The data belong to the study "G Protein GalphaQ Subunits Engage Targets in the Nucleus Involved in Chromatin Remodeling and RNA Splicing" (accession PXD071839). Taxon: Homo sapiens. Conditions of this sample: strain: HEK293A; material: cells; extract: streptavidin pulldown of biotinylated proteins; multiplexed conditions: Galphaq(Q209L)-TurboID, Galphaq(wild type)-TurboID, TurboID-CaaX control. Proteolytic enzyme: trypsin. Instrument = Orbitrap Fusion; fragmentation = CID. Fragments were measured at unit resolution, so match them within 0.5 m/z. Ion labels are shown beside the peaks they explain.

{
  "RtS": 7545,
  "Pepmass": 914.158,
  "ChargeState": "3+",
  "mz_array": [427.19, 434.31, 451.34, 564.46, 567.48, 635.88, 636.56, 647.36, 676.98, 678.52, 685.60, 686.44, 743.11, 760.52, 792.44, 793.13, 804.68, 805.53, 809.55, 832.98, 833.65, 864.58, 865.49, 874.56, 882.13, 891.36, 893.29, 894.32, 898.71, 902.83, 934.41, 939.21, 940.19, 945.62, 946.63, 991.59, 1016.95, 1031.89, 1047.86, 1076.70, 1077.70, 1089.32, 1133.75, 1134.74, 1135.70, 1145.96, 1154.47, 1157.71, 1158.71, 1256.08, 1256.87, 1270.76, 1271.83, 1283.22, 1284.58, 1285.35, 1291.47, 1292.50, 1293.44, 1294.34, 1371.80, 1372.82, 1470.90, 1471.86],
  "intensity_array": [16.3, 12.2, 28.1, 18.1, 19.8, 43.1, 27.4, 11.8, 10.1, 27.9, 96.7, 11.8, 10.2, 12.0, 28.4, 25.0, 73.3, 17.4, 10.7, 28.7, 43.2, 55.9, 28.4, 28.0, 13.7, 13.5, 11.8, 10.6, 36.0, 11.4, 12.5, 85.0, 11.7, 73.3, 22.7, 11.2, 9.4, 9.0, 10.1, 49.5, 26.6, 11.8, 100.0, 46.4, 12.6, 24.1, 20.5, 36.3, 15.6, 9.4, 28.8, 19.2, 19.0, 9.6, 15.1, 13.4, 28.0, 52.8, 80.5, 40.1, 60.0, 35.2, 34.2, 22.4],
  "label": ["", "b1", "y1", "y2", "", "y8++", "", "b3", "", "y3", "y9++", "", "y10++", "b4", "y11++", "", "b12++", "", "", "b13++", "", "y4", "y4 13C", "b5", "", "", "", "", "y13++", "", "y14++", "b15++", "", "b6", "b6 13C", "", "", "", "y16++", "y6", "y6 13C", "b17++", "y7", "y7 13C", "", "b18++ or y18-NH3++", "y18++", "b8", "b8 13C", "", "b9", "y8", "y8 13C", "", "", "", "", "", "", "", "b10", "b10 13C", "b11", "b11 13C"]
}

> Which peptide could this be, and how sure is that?
(+304.21)-EVNLNAPDVDVHGPDWNLK(+304.21) - confident, 99%

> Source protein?
Neuroblast differentiation-associated protein AHNAK (AHNAK, Q09666), residues 3455 to 3473.

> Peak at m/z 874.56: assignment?
m/z 874.56: b5, the first 5 residues (EVNLN), charge 1+.

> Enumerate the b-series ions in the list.
b1, b3, b4, b5, b6, b8, b9, b10, b11, b12, b13, b15 and b17.